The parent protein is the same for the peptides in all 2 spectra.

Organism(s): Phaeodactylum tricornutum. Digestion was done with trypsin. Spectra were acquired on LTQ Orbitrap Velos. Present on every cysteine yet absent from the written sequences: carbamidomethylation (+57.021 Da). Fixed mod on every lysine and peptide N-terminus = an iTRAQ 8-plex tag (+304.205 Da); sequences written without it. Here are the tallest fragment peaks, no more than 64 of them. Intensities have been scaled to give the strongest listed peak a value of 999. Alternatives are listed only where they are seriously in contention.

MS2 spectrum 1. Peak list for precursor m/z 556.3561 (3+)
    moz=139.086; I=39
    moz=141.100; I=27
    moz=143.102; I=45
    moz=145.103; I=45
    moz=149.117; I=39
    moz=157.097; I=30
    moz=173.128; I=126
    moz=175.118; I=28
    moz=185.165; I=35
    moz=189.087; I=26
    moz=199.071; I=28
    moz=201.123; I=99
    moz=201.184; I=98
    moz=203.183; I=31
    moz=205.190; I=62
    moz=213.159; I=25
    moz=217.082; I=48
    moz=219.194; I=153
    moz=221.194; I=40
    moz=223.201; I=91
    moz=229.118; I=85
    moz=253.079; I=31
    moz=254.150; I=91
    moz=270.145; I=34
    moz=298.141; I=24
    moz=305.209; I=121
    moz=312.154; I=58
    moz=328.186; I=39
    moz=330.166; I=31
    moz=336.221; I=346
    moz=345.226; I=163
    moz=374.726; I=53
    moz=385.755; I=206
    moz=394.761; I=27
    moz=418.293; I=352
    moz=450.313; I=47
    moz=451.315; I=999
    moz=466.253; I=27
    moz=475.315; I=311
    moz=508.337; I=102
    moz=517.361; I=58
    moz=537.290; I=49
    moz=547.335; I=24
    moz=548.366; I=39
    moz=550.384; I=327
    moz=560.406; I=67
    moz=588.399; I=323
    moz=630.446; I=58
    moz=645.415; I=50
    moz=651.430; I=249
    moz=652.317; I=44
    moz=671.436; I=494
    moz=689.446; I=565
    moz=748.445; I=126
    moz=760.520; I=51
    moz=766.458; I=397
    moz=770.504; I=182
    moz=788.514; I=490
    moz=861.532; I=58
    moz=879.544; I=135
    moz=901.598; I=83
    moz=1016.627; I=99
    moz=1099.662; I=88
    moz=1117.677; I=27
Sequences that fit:
* IGITVIDTVK [99%]
Fragment assignments: 173.128 internal TV-CO, 185.165 internal VI-CO, 189.087 internal DT-CO, 199.071 internal DT-H2O, 201.123 internal TV, 213.159 internal VI, 217.082 internal DT, 229.118 internal ID, 305.209 intact tag, 312.154 internal IDT-H2O, 328.186 internal VID, 330.166 internal IDT, 374.726 y4-H2O(2+), 418.293 b1, 451.315 y1, 475.315 b2, 550.384 y2, 560.406 a3, 588.399 b3, 651.430 y3, 671.436 b4-H2O, 689.446 b4, 748.445 y4-H2O, 760.520 a5, 766.458 y4, 770.504 b5-H2O, 788.514 b5, 861.532 y5-H2O, 879.544 y5, 901.598 b6, 1016.627 b7, 1099.662 b8-H2O, 1117.677 b8

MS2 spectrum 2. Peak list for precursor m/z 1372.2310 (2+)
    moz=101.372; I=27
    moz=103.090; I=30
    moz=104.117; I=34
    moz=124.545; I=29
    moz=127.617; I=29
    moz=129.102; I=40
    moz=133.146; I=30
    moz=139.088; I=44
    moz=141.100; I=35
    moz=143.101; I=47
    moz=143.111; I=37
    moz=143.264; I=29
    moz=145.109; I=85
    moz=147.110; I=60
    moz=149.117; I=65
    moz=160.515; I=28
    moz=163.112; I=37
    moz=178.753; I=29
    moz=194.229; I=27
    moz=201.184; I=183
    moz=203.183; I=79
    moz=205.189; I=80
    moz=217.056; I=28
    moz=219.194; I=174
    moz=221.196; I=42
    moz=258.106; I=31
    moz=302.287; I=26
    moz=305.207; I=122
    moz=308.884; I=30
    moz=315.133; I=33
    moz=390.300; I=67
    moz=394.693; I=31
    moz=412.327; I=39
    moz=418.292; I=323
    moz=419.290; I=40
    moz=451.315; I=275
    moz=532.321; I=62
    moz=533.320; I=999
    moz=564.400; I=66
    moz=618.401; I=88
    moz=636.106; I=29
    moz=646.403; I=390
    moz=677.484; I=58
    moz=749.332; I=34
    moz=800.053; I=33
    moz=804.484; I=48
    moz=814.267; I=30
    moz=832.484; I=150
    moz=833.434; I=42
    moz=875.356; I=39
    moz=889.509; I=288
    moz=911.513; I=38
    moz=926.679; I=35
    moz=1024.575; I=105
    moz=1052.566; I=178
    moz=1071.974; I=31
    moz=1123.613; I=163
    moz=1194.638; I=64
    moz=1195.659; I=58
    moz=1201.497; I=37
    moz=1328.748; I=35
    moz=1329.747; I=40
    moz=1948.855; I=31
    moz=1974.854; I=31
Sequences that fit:
* LDLWGYAAGEQLNESDLLK [99%]
Fragment assignments: 258.106 internal EQ, 390.300 a1, 418.292 b1, 451.315 y1, 533.320 b2, 564.400 y2, 646.403 b3, 677.484 y3, 804.484 a4, 832.484 b4, 889.509 b5, 1024.575 a6, 1052.566 b6, 1123.613 b7, 1194.638 b8

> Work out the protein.
Methionine synthase (PTTT1_LOCUS31673, A0A8J9X531).

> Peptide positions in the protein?
IGITVIDTVK (308-317), LDLWGYAAGEQLNESDLLK (497-515).

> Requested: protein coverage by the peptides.
5% of the protein: 29 of 615 residues.